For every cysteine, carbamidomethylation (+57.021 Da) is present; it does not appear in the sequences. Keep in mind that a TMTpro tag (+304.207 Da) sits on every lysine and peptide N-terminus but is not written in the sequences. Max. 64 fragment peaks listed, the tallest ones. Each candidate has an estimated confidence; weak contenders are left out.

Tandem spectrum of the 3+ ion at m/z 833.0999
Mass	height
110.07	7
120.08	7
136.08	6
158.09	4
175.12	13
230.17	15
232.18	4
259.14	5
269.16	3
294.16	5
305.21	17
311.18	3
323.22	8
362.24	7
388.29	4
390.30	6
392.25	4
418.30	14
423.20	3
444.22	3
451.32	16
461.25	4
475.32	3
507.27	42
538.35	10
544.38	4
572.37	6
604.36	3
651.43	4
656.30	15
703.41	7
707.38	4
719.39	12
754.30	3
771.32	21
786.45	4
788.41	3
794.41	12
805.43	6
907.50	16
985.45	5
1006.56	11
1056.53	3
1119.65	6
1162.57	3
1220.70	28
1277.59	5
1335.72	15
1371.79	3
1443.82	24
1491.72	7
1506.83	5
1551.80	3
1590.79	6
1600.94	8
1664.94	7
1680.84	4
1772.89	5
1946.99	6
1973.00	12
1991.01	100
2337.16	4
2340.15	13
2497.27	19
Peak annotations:
mz,ion
175.12,y1
461.25,y4
707.38,y6
794.41,y7
907.50,y8
1006.56,y9
1119.65,y10
1220.70,y11
1335.72,y12
1551.80,y14
1680.84,y15
1991.01,y18
392.25,b1
507.27,b2
1162.57,b8
1277.59,b9
1491.72,b11
1590.79,b12
158.09,y1-NH3
259.14,y2-NH3
444.22,y4-NH3
1973.00,y18-H2O
1772.89,b14-H2O
2497.27,precursor
311.18,int PGR
656.30,int PGRETD
120.08,imm. F
305.21,intact tag
Best candidate: SDPGRETDDTLVLSFVGQTR [0.99]
Molecular formula: C100[13C]7H174N28[15N]2O38
Monoisotopic mass: 2496.2781 Da
Taxon: Mus musculus
Neutral mass: 2496.278 Da
Residues the ladder does not order: P3-R5, T7-D8, F15-V16, G17-T19

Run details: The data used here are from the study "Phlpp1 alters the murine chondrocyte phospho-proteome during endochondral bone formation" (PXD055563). In terms of species, the sample is from Mus musculus. Conditions of this sample: material: chondrocytes; extract: total protein (unenriched); fraction: 10. Proteolytic enzyme: trypsin. The spectra were recorded on Orbitrap Fusion Lumos.